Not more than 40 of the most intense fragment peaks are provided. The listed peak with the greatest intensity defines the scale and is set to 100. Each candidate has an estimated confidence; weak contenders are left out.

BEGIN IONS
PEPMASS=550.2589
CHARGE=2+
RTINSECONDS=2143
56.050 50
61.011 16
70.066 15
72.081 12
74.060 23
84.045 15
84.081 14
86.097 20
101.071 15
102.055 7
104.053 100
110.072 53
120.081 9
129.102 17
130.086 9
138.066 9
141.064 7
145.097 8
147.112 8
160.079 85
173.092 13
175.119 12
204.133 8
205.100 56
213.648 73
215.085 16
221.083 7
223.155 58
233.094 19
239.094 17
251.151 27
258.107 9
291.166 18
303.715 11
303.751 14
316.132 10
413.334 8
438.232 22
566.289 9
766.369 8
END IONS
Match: MTTAEQFSGK
Confidence: 99%
Mods: none; Calculated monoisotopic mass: 1098.5016 Da; Mass error: +1.5 ppm; Bonds covered: 7 of 9
What each peak is: imm. M = 104.053, a2 = 205.100, imm. T = 74.060, y4 = 438.232, b2 = 233.094, y3 = 291.166, y1-18 = 129.102, b2-18 = 215.085, imm. Q = 101.071, imm. E-18 = 84.045, imm. K-17 = 84.081, b3-18 = 316.132, y5 = 566.289, y1-17 = 130.086, imm. F = 120.081, y2 = 204.133, y7 = 766.369, y1 = 147.112, imm. E = 102.055

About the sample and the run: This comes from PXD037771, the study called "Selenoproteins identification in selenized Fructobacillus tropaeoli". Organism: Fructobacillus tropaeoli. The sample: strain: CRL 2034; material: cell-free extract; medium: MRSf; time: 24 h growth; extract: size-exclusion chromatography selenium peak fraction, trypsin digest. Proteins were subjected to digestion with trypsin. Acquisition: HCD on Q Exactive HF.